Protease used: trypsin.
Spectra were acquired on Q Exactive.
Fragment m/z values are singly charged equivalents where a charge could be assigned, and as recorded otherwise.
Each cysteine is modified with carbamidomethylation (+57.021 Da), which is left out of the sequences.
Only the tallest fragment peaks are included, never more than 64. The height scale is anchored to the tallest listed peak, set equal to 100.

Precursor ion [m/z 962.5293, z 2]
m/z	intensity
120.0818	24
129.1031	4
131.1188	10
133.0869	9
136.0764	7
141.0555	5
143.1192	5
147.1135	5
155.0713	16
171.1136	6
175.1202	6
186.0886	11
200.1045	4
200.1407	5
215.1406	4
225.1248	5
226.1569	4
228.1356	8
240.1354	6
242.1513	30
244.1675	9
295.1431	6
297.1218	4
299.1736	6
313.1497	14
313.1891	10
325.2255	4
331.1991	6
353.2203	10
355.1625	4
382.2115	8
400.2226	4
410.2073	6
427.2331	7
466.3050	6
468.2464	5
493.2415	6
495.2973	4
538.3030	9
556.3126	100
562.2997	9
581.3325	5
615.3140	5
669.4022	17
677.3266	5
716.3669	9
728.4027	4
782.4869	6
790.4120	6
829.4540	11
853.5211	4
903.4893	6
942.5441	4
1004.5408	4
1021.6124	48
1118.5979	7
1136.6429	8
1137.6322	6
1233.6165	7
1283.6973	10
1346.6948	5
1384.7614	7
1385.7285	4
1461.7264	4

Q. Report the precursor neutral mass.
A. From (m/z − 1.00728) × 2 we get 1923.044 Da.

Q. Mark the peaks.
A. 147.11 (y1), 244.17 (y2), 331.20 (y3), 556.31 (y6), 669.40 (y7), 782.49 (y8), 853.52 (y9), 1021.61 (y11), 1136.64 (y12), 1283.70 (y13), 1384.76 (y14), 242.15 (b2), 313.19 (b3), 427.23 (b4), 129.10 (y1-H2O), 226.16 (y2-H2O), 538.30 (y6-H2O), 225.12 (b2-NH3), 410.21 (b4-NH3), 186.09 (int AN), 200.10 (int QA), 200.14 (int NL-CO), 215.14 (int LT), 228.14 (int NL), 240.14 (int PAA), 299.17 (int ANL), 353.22 (int PAAL), 355.16 (int DPAA), 400.22 (int ANLT), 466.31 (int PAALL), 120.08 (imm F)

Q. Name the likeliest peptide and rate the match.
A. LQANLTFDPAALLPGASPK - very strong, 99%

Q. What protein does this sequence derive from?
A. CapZ-interacting protein (RCSD1, Q6JBY9), residues 89 to 107.

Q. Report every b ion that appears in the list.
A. b2, b3 and b4.

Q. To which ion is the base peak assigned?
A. The signal at m/z 556.3126 corresponds to y6, namely the last 6 residues (PGASPK), charge 1+.

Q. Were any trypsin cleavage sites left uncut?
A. None.